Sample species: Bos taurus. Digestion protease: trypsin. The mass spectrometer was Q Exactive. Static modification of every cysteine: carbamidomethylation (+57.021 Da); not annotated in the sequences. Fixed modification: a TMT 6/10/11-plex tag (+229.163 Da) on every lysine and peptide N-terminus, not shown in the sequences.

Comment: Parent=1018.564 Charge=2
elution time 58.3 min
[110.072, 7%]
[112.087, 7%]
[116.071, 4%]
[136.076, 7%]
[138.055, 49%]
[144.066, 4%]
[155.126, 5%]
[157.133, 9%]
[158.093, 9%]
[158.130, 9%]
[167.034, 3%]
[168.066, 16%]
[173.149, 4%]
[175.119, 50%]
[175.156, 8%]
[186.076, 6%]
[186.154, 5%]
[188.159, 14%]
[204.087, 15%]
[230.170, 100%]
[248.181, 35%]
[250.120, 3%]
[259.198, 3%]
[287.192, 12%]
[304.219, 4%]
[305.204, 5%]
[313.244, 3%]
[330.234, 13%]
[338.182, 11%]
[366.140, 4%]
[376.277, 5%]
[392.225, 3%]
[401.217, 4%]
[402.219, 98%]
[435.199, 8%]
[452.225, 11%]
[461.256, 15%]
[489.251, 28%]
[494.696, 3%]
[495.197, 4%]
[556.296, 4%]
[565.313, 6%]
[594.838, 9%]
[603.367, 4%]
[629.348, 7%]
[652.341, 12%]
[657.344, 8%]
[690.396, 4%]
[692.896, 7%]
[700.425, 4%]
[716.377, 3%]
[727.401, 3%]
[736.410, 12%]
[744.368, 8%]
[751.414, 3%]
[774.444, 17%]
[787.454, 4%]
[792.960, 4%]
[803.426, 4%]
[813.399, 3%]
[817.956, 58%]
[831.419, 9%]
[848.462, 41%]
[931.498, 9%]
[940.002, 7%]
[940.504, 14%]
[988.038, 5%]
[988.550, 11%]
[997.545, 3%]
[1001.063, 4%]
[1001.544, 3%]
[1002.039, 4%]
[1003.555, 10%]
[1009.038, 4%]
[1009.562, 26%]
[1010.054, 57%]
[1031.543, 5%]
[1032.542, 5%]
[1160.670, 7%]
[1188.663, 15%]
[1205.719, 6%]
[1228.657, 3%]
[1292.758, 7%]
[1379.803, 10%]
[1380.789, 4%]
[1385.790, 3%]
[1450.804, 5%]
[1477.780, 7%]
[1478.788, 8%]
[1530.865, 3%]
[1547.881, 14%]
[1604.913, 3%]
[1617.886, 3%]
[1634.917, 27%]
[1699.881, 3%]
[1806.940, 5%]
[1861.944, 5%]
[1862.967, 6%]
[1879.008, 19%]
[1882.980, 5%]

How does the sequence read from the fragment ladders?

A precursor at m/z 1018.564 with charge 2+ means a neutral mass of 2035.113 Da.

The y series goes from the C-terminus, and its starting value is water plus a proton (19.018):
y1 175.119: +156.101 = R
y2 338.182: +163.063 = Y
y3 452.225: +114.043 = N
y4 565.313: +113.088 = L/I
y5 652.341: +87.028 = S
y6 751.414: +99.073 = V
y7 848.462: +97.048 = P
y8 1205.719: +357.257 = K(+229.16)
y9 1292.758: +87.039 = S
y10 1379.803: +87.045 = S
y12 1547.881: +168.078 = a gap that fits A + P (order open)
y13 1634.917: +87.036 = S
From the end of the y ladder to the whole peptide (MH+): 401.20 = a gap that fits D + G, after taking off the terminal +229.16 (order open)

Start at 1.007 (a proton) and follow the b series from the N-terminus:
b1 287.192: +286.185 = G with the terminal +229.16
b2 402.219: +115.027 = D
b3 489.251: +87.032 = S
b5 657.344: +168.093 = a gap that fits A + P (order open)
b6 744.368: +87.024 = S
b7 831.419: +87.051 = S
b8 1188.663: +357.244 = K(+229.16)

That gives GDS<gap 168.093>SSKPVSLNYR; these steps do not settle the rest. Mass does not tell L from I, so L stands for either.

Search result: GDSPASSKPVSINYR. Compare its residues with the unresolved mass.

PA accounts for the 168.093 gap (calc. 168.090).
The peptide's calculated mass is 2035.110 Da.

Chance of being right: 99%
Annotated peaks:
- immonium R-NH3, 112.09
- immonium Y, 136.08
- y1-NH3, 158.09
- y1, 175.12
- tag ion, 230.17
- a1, 259.20
- b1, 287.19
- y2, 338.18
- b2, 402.22
- y3-NH3, 435.20
- y3, 452.23
- a3, 461.26
- b3, 489.25
- y4, 565.31
- b8++, 594.84
- y8++, 603.37
- a5, 629.35
- y5, 652.34
- b5, 657.34
- y10++, 690.40
- b10++, 692.90
- a6, 716.38
- b11-H2O++, 727.40
- b11++, 736.41
- b6, 744.37
- y6, 751.41
- y12++, 774.44
- b12++, 792.96
- b7-H2O, 813.40
- y13++, 817.96
- b7, 831.42
- y7, 848.46
- b14++, 931.50
- parent-H2O++, 1009.56
- parent-NH3++, 1010.05
- a8, 1160.67
- b8, 1188.66
- y8, 1205.72
- y9, 1292.76
- y10, 1379.80
- y11, 1450.80
- y12-NH3, 1530.87
- y12, 1547.88
- y13-NH3, 1617.89
- y13, 1634.92